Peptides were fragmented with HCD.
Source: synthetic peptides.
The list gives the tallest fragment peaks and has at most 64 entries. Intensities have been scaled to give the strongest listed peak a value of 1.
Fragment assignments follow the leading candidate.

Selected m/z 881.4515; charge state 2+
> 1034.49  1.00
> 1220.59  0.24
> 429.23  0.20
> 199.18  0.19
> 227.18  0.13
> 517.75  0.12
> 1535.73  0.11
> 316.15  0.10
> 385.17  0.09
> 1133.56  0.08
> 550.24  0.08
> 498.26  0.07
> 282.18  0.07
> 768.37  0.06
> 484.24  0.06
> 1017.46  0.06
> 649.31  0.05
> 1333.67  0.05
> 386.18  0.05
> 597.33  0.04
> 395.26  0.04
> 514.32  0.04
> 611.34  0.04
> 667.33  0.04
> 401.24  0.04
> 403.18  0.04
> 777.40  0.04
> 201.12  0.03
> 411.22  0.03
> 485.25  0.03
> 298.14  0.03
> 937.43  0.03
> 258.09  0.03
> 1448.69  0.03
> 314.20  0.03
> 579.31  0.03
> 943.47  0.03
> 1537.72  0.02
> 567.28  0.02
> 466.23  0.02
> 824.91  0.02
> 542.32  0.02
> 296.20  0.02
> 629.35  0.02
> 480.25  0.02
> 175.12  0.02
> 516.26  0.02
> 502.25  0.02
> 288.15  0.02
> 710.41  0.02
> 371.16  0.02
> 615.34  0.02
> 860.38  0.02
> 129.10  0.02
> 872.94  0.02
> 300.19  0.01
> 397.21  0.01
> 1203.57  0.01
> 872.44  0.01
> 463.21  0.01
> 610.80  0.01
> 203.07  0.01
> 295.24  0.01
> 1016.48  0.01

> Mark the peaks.
175.12	y1 +R
463.21	y3 +QC[Carbamidomethyl]
550.24	y4 +S
649.31	y5 +V
777.40	y6 +K
937.43	y7 +C[Carbamidomethyl]
1034.49	y8 +P
517.75	y8^2
1133.56	y9 +V
567.28	y9^2
1220.59	y10 +S
610.80	y10^2
1333.67	y11 +I
667.33	y11^2
1448.69	y12 +D
1535.73	y13 +S
768.37	y13^2
824.91	y14^2 +I
227.18	b2 +II
314.20	b3 +S
429.23	b4 +D
542.32	b5 +I
629.35	b6 +S
1016.48	y8-H2O
1017.46	y8-NH3
1203.57	y10-NH3
296.20	b3-H2O
411.22	b4-H2O
611.34	b6-H2O
710.41	b7-H2O
199.18	a2
401.24	a4
514.32	a5
872.44	precursor-H2O^2
872.94	precursor-NH3^2
201.12	internal IS
203.07	internal SD
258.09	internal PC[Carbamidomethyl]
282.18	internal ISV-H2O
298.14	internal ISD-H2O
300.19	internal ISV
316.15	internal ISD
403.18	internal SDIS
485.25	internal VPC[Carbamidomethyl]K

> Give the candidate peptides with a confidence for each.
IISDISVPC[Carbamidomethyl]KVSQC[Carbamidomethyl]R (prob. 99%)